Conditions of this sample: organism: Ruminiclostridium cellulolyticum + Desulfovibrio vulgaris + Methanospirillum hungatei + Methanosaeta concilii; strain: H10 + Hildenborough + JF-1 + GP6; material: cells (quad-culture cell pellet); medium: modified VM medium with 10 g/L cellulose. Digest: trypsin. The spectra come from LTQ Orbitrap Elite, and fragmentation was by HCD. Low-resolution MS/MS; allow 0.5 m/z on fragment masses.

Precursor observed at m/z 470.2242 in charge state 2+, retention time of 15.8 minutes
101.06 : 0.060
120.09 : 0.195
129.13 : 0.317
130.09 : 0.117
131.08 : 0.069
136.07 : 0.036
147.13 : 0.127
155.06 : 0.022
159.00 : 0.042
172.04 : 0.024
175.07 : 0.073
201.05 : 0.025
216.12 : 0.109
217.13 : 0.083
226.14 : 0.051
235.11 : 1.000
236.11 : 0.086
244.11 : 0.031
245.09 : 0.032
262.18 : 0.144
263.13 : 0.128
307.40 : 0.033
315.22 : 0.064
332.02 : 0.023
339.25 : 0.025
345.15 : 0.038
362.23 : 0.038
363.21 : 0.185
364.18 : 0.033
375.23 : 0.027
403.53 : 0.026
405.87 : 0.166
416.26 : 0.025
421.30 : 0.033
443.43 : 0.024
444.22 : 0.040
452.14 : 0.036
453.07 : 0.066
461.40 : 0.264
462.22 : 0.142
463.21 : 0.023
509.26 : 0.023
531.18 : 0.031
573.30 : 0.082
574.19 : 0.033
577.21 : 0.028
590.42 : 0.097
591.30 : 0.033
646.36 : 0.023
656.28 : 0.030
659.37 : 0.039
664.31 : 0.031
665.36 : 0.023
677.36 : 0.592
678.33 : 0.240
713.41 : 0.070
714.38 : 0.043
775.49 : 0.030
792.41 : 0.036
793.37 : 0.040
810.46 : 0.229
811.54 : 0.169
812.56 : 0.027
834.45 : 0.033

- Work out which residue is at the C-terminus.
  Lysine, i.e. K.

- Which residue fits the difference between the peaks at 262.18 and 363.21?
  The residue mass of threonine (T) is 101.05, which matches the gap of 101.03.

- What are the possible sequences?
  DFSQVTDK - high, 99%

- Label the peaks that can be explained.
  imm F = 120.09, y1-H2O+ = 129.13, y1+ = 147.13, a2+ = 235.11, y2-H2O+ = 244.11, y2+ = 262.18, b2+ = 263.13, y3-H2O+ = 345.15, y3+ = 363.21, y3+ isotope = 364.18, y4-H2O+ = 444.22, precursor-H2O++ = 461.40, y4+ = 462.22, y4+ isotope = 463.21, y5-NH3+ = 573.30, y5-NH3+ isotope = 574.19, b5+ = 577.21, y5+ = 590.42, y5+ isotope = 591.30, y6-H2O+ = 659.37, y6+ = 677.36, b7+ = 793.37

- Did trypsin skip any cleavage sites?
  The peptide contains none.

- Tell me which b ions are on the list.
  b2, b5 and b7.